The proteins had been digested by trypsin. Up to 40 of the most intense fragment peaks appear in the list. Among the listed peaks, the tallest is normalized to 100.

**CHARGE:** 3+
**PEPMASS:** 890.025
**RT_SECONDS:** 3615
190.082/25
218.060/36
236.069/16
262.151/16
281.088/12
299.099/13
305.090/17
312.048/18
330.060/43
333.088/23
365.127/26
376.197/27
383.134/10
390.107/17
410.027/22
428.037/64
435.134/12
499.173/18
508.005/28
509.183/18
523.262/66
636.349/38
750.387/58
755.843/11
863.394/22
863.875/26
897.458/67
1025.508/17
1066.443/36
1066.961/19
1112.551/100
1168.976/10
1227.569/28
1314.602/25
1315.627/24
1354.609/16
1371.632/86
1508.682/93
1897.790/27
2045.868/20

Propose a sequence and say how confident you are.
DGC[Carbamidomethyl]GFSFGDGC[Carbamidomethyl]HGSDSQFNLFNSR (99%)

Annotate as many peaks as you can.
y2 +SR 262.151, y3 +N 376.197, y4 +F 523.262, y5 +L 636.349, y6 +N 750.387, y7 +F 897.458, y8 +Q 1025.508, y9 +S 1112.551, y10 +D 1227.569, y11 +S 1314.602, y12 +G 1371.632, y13 +H 1508.682, y17 1897.790, y19 2+ +SF 1066.443, b3 +DGC[Carbamidomethyl] 333.088, b4 +G 390.107, y12-NH3 1354.609, a3 305.090, internal GC[Carbamidomethyl] 218.060, internal C[Carbamidomethyl]GF 365.127

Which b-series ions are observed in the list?
b3 and b4.

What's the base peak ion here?
Identity of m/z 1112.551: y9 - the last 9 residues (SQFNLFNSR), charge 1+.

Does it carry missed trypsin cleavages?
The peptide contains none.